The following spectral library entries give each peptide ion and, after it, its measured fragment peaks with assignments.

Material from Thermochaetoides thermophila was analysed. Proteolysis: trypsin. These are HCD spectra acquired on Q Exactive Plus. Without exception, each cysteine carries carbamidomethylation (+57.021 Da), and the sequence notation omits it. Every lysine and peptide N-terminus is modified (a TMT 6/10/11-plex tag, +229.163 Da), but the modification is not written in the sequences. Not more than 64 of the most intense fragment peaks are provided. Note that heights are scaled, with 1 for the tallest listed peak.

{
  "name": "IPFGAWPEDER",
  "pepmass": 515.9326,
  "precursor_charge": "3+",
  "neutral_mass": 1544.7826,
  "mass": [120.081,132.081,159.091,170.060,173.463,173.472,175.119,183.149,187.086,199.107,211.144,220.656,227.102,230.170,255.097,302.149,304.161,315.258,323.145,340.185,342.128,343.253,345.190,365.237,368.181,373.186,376.275,407.671,407.781,419.188,447.312,451.258,471.169,476.814,489.359,512.848,526.348,530.220,548.230,549.651,560.395,563.372,577.370,581.866,583.332,587.374,590.378,618.401,620.358,626.368,626.905,628.256,644.396,645.283,646.391,687.438,714.428,715.433,731.974,739.453,831.363,873.516,886.522,901.513],
  "int": [0.039,0.039,0.927,0.070,0.027,0.020,0.108,0.050,0.098,0.037,0.028,0.032,0.034,0.135,0.065,0.041,0.459,0.121,0.211,0.038,0.046,0.468,0.020,0.052,0.029,0.031,0.152,0.021,0.044,0.111,0.072,0.026,0.023,0.119,0.053,0.030,0.077,0.026,0.152,0.026,0.038,0.020,0.141,0.037,0.019,0.060,0.064,0.031,0.032,0.025,0.067,0.053,0.415,1.000,0.025,0.244,0.021,0.692,0.021,0.025,0.078,0.038,0.019,0.047],
  "ann": ["F immonium","","W immonium","","","","y_1","","","internal-PE-CO","","","internal-PE","intact tag","","internal-PFG","y_2","a_1","y_5(2+)","","internal-PED","b_1","","","","internal-PFGA","","y_6-NH3(2+)","","y_3","","","internal-PEDE","","","","","y_4-H2O","y_4","","","","","","","b_3","","","","","","y_5-NH3","b_4","y_5","","a_5","","b_5","","","y_6","a_6","","b_6"]
}
Probability: 99%